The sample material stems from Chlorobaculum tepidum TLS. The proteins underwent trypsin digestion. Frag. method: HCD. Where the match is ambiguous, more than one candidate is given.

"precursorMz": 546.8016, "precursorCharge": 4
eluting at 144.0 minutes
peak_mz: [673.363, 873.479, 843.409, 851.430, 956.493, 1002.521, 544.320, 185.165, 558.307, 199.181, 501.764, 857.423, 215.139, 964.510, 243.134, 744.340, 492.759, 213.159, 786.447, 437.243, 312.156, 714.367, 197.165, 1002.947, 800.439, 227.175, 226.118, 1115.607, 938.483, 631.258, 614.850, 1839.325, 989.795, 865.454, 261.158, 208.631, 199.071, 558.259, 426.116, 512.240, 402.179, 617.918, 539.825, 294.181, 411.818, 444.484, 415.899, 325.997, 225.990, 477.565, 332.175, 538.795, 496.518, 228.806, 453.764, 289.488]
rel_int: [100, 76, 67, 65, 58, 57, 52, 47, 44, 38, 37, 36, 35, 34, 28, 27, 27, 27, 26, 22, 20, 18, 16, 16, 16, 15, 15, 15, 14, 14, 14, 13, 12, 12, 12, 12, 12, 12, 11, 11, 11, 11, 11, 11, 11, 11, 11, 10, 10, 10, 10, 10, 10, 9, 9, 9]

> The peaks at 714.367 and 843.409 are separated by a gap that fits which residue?
Observed 129.042, residue mass 129.043, matched to glutamate (E).

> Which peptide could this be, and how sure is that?
VLDKEEEILIESIEGRPSK
Confidence: 0.99

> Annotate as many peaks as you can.
  673.363 y6
  873.479 y8
  843.409 b7
  956.493 b8
  1002.521 y9
  544.320 y5
  185.165 a2
  558.307 y10^2
  199.181 int(IL-CO)
  501.764 y9^2
  215.139 int(EI-CO)
  243.134 int(EI)
  492.759 y9-H2O^2
  213.159 b2
  786.447 y7
  437.243 y8^2
  714.367 b6
  800.439 y14^2
  227.175 int(IL)
  1115.607 y10
  938.483 b8-H2O
  614.850 y11^2

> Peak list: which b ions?
b2, b6, b7 and b8.

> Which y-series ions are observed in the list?
y5, y6, y7, y8, y9, y10, y11 and y14.

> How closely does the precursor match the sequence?
m/z (calc) = 546.7994; error = +4.0 ppm.